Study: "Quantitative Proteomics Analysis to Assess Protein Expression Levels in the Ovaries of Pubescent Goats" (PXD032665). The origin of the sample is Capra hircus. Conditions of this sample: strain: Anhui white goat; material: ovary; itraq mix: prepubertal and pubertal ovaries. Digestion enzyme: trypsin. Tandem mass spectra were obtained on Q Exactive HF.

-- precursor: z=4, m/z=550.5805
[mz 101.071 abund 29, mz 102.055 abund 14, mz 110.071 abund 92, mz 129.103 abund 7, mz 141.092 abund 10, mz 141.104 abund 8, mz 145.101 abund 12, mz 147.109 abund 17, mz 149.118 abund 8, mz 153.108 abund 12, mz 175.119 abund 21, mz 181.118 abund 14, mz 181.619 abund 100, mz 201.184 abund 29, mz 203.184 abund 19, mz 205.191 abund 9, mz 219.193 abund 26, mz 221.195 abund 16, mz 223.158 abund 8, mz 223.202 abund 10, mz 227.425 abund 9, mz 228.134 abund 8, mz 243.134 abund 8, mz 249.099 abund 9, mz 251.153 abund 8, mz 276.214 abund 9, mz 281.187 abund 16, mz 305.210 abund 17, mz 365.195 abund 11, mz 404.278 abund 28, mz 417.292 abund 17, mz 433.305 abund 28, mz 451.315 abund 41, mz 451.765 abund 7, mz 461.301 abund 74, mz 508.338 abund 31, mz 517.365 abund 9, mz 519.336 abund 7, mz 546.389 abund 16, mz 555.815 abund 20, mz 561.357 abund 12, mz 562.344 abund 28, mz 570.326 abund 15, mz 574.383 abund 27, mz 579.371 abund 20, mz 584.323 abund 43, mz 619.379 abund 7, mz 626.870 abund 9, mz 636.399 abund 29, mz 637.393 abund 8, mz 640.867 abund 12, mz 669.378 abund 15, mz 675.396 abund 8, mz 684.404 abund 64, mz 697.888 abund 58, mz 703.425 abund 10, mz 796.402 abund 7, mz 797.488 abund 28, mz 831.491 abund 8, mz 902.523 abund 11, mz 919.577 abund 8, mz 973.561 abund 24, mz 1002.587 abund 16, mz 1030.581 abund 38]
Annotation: 110.071 (imm. H); 697.888 (b9++); 584.323 (b7++); 451.315 (y1+); 1030.581 (b6+); 101.071 (imm. Q); 562.344 (y2-NH3+); 433.305 (y1-H2O+); 404.278 (b1+); 579.371 (y2+); 305.210 (tag ion); 1002.587 (a6+); 640.867 (b8++); 365.195 (internal-HIN); 902.523 (b5+); 703.425 (b3+); 517.365 (b2+); 919.577 (y5+); 831.491 (b4+)
Assignment: [iTRAQ8plex]-VIE[Carbamidomethyl]QAQHINLLQK[iTRAQ8plex]
ID confidence: 60%
Alternatives: nothing close
Neutral mass: 2198.293 Da